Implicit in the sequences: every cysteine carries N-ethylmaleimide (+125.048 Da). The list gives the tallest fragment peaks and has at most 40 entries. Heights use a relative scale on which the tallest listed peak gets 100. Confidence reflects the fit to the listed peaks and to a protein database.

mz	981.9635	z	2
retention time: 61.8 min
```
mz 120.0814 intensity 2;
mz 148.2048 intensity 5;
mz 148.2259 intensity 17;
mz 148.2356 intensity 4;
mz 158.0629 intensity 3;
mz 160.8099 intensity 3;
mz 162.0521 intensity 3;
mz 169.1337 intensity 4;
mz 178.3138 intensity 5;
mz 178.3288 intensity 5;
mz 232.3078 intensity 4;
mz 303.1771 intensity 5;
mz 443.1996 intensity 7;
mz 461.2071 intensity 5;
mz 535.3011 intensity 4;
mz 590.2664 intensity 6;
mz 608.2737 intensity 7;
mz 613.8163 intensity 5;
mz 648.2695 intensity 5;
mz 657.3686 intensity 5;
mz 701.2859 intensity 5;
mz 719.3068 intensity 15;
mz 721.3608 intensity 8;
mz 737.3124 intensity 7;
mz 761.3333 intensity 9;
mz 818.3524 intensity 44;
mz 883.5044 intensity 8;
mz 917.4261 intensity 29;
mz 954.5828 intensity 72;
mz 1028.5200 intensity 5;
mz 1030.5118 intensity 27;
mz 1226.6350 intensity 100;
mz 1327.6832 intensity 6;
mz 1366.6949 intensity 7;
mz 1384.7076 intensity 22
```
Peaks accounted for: y3 (303.1771) | y7 (761.3333) | y8 (818.3524) | y9 (917.4261) | y10 (1030.5118) | y12 (1226.6350) | y12 2+ (613.8163) | y13 (1327.6832) | y14 (1384.7076) | b8 (737.3124) | y14-H2O (1366.6949) | b8-H2O (719.3068) | b11-H2O (1028.5200)
Match: AASEGYGTPVIVGPMDDAGR [strong]
Explained intensity: 60% | Bond coverage: 8 of 19 | Stretches of unproven order: A1-Y6, P9-V10, P14-D17, A18-R20

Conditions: Species in the dataset: Yarrowia lipolytica and Rhodotorula toruloides. The sample: strain: IFO0880; material: cells; method: label-free data-dependent acquisition, Orbitrap Fusion Lumos. Peptides were produced with trypsin as the protease. Note that fragmentation was by HCD.